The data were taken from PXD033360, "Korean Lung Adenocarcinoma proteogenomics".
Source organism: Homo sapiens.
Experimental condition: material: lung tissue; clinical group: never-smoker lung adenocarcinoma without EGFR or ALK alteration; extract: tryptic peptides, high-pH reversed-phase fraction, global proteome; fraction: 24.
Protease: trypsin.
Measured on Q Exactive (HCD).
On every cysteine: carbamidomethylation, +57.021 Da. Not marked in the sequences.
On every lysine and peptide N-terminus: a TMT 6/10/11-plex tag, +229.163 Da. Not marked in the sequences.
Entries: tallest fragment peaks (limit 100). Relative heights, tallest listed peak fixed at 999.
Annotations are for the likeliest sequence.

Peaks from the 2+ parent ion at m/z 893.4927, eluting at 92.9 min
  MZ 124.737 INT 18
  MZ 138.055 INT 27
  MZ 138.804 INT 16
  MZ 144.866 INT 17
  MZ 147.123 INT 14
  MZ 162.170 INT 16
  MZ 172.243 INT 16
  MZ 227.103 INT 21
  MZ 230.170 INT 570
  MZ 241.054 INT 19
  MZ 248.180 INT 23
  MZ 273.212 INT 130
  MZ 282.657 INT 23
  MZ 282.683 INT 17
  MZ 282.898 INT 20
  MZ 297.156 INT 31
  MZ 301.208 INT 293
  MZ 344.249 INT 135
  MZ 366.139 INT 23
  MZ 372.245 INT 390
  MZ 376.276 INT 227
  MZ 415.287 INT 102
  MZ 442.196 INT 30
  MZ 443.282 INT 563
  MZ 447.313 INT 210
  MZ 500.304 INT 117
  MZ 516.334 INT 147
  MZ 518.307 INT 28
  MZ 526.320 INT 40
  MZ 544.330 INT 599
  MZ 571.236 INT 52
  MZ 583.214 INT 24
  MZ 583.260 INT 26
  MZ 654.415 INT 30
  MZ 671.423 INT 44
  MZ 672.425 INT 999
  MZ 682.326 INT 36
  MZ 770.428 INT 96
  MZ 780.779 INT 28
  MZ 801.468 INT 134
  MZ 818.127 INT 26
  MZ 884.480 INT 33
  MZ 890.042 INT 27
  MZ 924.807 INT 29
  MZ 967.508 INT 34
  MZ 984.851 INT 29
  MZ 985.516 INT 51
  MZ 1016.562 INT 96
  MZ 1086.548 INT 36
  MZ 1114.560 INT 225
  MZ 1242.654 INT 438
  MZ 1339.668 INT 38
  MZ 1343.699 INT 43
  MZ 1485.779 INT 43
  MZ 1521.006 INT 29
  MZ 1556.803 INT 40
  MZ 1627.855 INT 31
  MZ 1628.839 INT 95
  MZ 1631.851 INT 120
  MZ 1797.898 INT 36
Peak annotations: y1+ +K (376.276); y2+ +A (447.313); y4+ +PQ (672.425); y5+ +E (801.468); y7+ +SQ (1016.562); y9+ +PE (1242.654); y10+ +T (1343.699); y12+ +AA (1485.779); b1+ +A (301.208); b2+ +A (372.245); b3+ +A (443.282); b4+ +T (544.330); b6+ +PE (770.428); b8+ +SQ (985.516); b9+ +E (1114.560); b11+ +PQ (1339.668); y4-H2O+ (654.415); b4-H2O+ (526.320); b8-H2O+ (967.508); a1+ (273.212); a2+ (344.249); a3+ (415.287); a4+ (516.334); prec-H2O++ (884.480); internal-PE (227.103); internal-PQA (297.156); internal-PESQ (442.196); internal-PESQE (571.236); tag ion (230.170)
Sequence: AAATPESQEPQAK, near certain, 99%
Mods: only the fixed ones
Chemical formula: C71[13C]8H130N18[15N]2O26
Matched intensity: 85%
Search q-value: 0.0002
Organism: Homo sapiens
Residues the ladder does not order: P5-E6, S7-Q8, P10-Q11